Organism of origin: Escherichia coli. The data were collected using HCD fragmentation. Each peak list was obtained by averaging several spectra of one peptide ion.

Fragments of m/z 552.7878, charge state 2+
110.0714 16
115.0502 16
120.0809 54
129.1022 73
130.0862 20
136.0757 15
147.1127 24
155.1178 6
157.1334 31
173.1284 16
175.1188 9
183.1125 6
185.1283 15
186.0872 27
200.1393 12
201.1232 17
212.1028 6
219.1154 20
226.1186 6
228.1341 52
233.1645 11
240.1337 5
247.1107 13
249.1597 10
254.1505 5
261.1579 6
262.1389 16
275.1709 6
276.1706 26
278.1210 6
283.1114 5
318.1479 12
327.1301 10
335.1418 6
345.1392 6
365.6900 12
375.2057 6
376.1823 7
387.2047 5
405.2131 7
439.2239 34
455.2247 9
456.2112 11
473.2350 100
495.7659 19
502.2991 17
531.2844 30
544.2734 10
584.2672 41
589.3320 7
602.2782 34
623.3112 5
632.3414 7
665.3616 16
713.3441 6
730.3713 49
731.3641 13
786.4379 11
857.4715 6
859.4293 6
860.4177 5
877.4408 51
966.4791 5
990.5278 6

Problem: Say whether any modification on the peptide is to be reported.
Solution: Yes. Modification entry: carbamylation on the N-terminus.

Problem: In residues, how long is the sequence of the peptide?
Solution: Peptide length = 9 residues.

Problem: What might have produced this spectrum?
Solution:
* [Carbamyl]-ALFKEPNDK: 0.99

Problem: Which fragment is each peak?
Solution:
- y1, 147.1127
- y2, 262.1389
- y3, 376.1823
- y4, 473.2350
- y5, 602.2782
- y6, 730.3713
- y6²⁺, 365.6900
- y7, 877.4408
- y7²⁺, 439.2239
- y8, 990.5278
- y8²⁺, 495.7659
- b1, 115.0502
- b2, 228.1341
- b3, 375.2057
- b5, 632.3414
- y1-H2O, 129.1022
- y1-NH3, 130.0862
- y4-H2O, 455.2247
- y4-NH3, 456.2112
- y5-H2O, 584.2672
- y6-NH3, 713.3441
- y7-H2O, 859.4293
- y7-NH3, 860.4177
- a2, 200.1393
- prec-NH3²⁺, 544.2734
- int PN, 212.1028
- int LF-CO, 233.1645
- int LF, 261.1579
- int FK, 276.1706
- int PND, 327.1301
- int FKE-H2O, 387.2047
- int FKE, 405.2131
- imm. F, 120.0809
- y6 iso1, 731.3641

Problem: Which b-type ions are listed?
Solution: b1, b2, b3 and b5.